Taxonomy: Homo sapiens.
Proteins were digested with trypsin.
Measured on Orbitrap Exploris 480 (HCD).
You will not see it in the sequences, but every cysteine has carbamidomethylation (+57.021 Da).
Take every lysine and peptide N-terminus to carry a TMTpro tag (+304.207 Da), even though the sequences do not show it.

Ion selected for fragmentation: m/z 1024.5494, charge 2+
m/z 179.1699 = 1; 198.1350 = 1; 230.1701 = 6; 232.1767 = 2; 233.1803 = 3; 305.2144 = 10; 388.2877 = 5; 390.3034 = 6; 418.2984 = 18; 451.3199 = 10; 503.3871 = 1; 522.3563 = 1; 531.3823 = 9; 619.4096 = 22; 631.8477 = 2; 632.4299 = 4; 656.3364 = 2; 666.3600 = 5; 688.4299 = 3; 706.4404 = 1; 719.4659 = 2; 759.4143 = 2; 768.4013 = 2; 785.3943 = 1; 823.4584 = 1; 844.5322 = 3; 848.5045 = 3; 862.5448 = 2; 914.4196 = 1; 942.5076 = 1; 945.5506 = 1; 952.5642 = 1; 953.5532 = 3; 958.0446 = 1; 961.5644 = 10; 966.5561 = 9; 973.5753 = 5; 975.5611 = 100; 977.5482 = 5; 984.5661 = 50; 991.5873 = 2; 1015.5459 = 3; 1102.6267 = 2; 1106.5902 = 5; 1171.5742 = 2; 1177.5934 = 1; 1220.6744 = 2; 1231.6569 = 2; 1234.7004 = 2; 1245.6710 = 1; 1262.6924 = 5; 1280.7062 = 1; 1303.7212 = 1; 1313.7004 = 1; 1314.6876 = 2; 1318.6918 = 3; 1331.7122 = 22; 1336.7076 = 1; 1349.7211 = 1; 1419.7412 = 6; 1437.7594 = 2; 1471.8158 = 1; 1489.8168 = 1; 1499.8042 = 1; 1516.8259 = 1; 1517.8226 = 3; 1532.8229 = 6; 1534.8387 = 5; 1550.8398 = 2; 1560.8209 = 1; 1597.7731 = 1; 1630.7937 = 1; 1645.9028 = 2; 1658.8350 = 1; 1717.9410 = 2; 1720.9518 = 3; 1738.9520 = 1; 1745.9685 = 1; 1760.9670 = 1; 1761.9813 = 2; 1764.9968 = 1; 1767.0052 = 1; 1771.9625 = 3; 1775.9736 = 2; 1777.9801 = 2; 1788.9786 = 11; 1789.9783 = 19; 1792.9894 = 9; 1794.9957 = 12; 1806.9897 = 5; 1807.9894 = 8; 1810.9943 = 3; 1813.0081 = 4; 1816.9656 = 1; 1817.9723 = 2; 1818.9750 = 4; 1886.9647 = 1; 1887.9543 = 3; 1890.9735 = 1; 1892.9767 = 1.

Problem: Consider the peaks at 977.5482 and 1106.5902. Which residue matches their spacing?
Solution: Measured gap 129.0420 versus residue mass 129.0426: a match to glutamate (E).

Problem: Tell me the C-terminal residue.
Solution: That is lysine (K).

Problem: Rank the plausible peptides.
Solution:
1. LITSEEERS[+79.9663]PAK [0.99]

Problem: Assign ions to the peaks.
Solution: 451.3199 y1+ +K, 522.3563 y2+ +A, 619.4096 y3+ +P, 942.5076 y5+ +RS[+79.9663], 1630.7937 y11+, 418.2984 b1+ +L, 531.3823 b2+ +I, 632.4299 b3+ +T, 719.4659 b4+ +S, 848.5045 b5+ +E, 977.5482 b6+ +E, 1106.5902 b7+ +E, 1262.6924 b8+ +R, 631.8477 b8++, 1597.7731 b11+ +S[+79.9663]PA, 688.4299 y4-H3PO4+, 768.4013 y4-H2O+, 844.5322 y5-H3PO4+, 973.5753 y6-H3PO4+, 1102.6267 y7-H3PO4+, 1231.6569 y8-H3PO4+, 1318.6918 y9-H3PO4+, 1419.7412 y10-H3PO4+, 1532.8229 y11-H3PO4+, 1245.6710 b8-NH3+, 1331.7122 b9-H3PO4+, 666.3600 b9-H3PO4++, 1499.8042 b11-H3PO4+, 390.3034 a1+, 503.3871 a2+, 1234.7004 a8+, 975.5611 precursor-H3PO4++, 1015.5459 precursor-H2O++, 305.2144 intact tag

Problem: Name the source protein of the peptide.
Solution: TP53-binding protein 1 (TP53BP1, Q12888), residues 1670 to 1681.

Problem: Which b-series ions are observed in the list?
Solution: b1, b2, b3, b4, b5, b6, b7, b8 and b11.